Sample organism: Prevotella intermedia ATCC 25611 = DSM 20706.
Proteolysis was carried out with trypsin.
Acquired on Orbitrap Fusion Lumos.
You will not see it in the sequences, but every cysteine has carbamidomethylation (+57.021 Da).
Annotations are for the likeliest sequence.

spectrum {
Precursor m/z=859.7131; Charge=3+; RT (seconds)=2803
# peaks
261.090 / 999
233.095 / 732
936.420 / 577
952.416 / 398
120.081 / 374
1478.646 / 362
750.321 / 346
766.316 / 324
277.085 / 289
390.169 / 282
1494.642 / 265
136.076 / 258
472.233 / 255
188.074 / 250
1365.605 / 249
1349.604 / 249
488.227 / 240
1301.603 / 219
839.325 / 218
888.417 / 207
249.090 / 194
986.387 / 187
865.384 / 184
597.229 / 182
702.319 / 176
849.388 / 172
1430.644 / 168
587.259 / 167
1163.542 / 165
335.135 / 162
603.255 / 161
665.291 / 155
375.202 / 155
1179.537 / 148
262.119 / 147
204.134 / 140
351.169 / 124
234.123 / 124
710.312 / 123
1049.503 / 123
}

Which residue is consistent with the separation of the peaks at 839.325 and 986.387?
Observed 147.062, residue mass 147.068, matched to phenylalanine (F).

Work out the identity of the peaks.
120.081 (imm F) | 136.076 (imm Y) | 204.134 (y2) | 234.123 (internal-NF-CO) | 249.090 (a2) | 262.119 (internal-NF) | 277.085 (b2) | 335.135 (internal-GYN) | 375.202 (internal-NFI) | 390.169 (b3) | 472.233 (y4) | 587.259 (y5) | 750.321 (y6) | 839.325 (b7) | 849.388 (y7) | 936.420 (y8) | 986.387 (b8) | 1049.503 (y9) | 1163.542 (y10) | 1349.604 (y12) | 1478.646 (y13)

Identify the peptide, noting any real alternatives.
M(ox)ELDGYNFIEGENLSVYDHMGK
Certainty: near certain, 98%

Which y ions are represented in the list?
y2, y4, y5, y6, y7, y8, y9, y10, y12 and y13.

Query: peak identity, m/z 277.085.
For m/z 277.085, the assignment is b2: the first 2 residues (ME), charge 1+.